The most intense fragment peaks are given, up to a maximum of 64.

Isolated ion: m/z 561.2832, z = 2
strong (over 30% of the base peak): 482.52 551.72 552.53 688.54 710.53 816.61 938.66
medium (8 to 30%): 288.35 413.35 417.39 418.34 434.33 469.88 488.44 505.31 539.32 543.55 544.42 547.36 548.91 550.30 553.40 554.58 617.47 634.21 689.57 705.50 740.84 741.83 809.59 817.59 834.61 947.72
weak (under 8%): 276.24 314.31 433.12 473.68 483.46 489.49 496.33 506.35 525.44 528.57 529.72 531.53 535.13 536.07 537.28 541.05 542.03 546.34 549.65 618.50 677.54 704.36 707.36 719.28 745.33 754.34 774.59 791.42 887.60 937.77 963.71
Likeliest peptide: SAFQAEAELR
Posterior probability: 0.99
Not ruled out: -
Molecular formula: C48H76N14O17 | Precursor error: +0.5 ppm | Bond coverage: 8 of 9 | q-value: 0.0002 | From protein: Uncharacterized protein (SELMODRAFT_425597, D8STM0) | Protein positions: 789-798 | Taxon: Selaginella moellendorffii | Neutral mass: 1120.552 Da
Assigned peaks: y2 = 288.35, y3 = 417.39, b4 = 434.33, y8++ = 482.52, y4 = 488.44, y4 iso1 = 489.49, b5 = 505.31, b5 iso1 = 506.35, parent-H2O++ = 552.53, y5 = 617.47, y5 iso1 = 618.50, y6 = 688.54, y6 iso1 = 689.57, b7 = 705.50, y7 = 816.61, y7 iso1 = 817.59, b8 = 834.61, b9 = 947.72, y8 = 963.71

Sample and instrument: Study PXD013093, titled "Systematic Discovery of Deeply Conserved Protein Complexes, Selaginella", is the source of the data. The sample was taken from Selaginella moellendorffii. Conditions of this sample: run type: fraction series; material: green tissue; extract: native protein extract, size exclusion chromatography; fraction: SEC fraction 06. The enzyme used for digestion was trypsin. The mass spectrometer used for acquisition was Orbitrap Fusion Lumos. MS2 resolution: low (0.5 m/z tolerance).